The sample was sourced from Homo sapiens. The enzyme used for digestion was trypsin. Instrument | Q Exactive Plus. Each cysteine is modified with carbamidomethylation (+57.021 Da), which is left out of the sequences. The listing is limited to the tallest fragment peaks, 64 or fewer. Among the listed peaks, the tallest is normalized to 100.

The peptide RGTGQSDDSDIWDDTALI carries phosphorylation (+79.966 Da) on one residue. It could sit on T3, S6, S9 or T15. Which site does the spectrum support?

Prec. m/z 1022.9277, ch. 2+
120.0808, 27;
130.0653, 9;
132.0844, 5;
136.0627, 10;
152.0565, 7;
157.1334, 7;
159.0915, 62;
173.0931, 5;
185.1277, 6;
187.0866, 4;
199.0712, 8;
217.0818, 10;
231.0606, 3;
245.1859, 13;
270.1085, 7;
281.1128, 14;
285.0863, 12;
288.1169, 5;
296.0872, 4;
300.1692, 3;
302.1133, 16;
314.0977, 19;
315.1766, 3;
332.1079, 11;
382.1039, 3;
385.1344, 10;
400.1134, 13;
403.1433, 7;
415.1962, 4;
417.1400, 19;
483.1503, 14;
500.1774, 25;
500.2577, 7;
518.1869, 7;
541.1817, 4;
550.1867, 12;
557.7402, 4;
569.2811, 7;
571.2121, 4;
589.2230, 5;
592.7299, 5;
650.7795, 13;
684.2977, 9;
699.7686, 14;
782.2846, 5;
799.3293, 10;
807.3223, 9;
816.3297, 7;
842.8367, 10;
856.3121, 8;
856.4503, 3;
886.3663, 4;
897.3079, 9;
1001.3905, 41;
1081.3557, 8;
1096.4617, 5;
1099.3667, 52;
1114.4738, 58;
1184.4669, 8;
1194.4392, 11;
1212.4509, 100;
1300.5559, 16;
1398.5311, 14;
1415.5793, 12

Supporting ion data: b3 at 315.1766 and b5 at 500.2577. Fit: S6, not T3. Supporting ion data: b7 at 782.2846 and b8 at 897.3079. Fit: S6, not S9. The ion evidence from b12²⁺ at 699.7686, b10 at 1099.3667 and b11 at 1212.4509 matches a modified S6 and not a modification on T15. S6 bears the modification, and the peptide is RGTGQS(ph)DDSDIWDDTALI.

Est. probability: 0.99
Assignments: 157.1334 = int(AL-CO), 159.0915 = Imm-W, 173.0931 = int(TA), 185.1277 = int(AL), 199.0712 = int(DT-H2O), 217.0818 = int(DT), 231.0606 = int(DD), 245.1859 = y2, 270.1085 = int(DTA-H2O), 288.1169 = int(DTA), 300.1692 = int(IW), 302.1133 = int(WD), 314.0977 = int(DDT-H2O), 315.1766 = b3, 332.1079 = int(DDT), 403.1433 = int(DDTA), 415.1962 = int(DIW), 417.1400 = int(WDD), 500.2577 = b5, 518.1869 = int(WDDT), 541.1817 = b10-H2O²⁺, 550.1867 = b10²⁺, 557.7402 = b11-H3PO4²⁺, 569.2811 = b6-H3PO4, 650.7795 = b12-H3PO4²⁺, 699.7686 = b12²⁺, 782.2846 = b7, 799.3293 = b8-H3PO4, 816.3297 = b15-H3PO4²⁺, 856.3121 = b15-H2O²⁺, 886.3663 = b9-H3PO4, 897.3079 = b8, 1001.3905 = b10-H3PO4, 1081.3557 = b10-H2O, 1099.3667 = b10, 1114.4738 = b11-H3PO4, 1194.4392 = b11-H2O, 1212.4509 = b11, 1300.5559 = b12-H3PO4, 1398.5311 = b12, 1415.5793 = b13-H3PO4